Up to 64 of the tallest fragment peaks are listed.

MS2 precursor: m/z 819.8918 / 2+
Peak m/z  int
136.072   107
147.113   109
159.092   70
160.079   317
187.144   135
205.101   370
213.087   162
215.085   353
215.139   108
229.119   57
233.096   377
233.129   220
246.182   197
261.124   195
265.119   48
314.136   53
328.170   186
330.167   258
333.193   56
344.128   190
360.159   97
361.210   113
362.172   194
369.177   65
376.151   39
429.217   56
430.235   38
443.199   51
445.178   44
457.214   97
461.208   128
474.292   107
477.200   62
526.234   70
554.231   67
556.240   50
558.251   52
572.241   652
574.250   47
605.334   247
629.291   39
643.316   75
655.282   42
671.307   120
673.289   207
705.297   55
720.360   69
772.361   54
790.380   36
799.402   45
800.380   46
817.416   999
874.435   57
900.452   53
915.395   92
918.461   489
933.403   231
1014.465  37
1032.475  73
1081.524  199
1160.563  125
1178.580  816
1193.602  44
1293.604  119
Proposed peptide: MTLDPYTPDMLDVK
P(correct): 0.99
Mods: none
Chemical formula: C72H115N15O24S2
Precursor mass error: +0.6 ppm
Intensity explained: 81%
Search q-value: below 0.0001
Source protein: SHSP domain-containing protein (g.19462, A0A1B6F6S9)
Residues: 51-64
Precursor neutral mass: 1637.769 Da
Order not shown by the fragments: M1-T2
Matched peaks:
mz,ion
817.416,y7
1178.580,y10
572.241,int(PDMLD)
918.461,y8
233.096,b2
205.101,a2
215.085,b2-H2O
330.167,int(TLD)
605.334,y5
233.129,int(PY-CO)
1081.524,y9
246.182,y2
261.124,int(PY)
362.172,int(PYT)
344.128,int(PDM)
328.170,b3-H2O
213.087,int(DP)
187.144,int(TL-CO)
461.208,b4
1160.563,y10-H2O
671.307,int(PDMLDV)
1293.604,y11
361.210,y3
147.113,y1
215.139,int(TL)
474.292,y4
360.159,int(DML)
457.214,int(PDML)
720.360,y6
477.200,int(DPYT)
229.119,int(LD)
705.297,int(PYTPDM)
314.136,int(TPD)
900.452,y8-H2O
443.199,b4-H2O
265.119,int(YT)
574.250,int(PYTPD)
800.380,y7-NH3
799.402,y7-H2O
445.178,int(TPDM)
376.151,int(DPY)

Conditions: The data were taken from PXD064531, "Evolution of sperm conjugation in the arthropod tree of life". Sample details: organism: Cuerna striata; material: spermatostyles (pooled from several males); extract: SDS-PAGE gel slice, in-gel tryptic digest; fraction: gel slice 4. Digestion of the proteins employed trypsin. For these measurements the instrument was Orbitrap Fusion Lumos.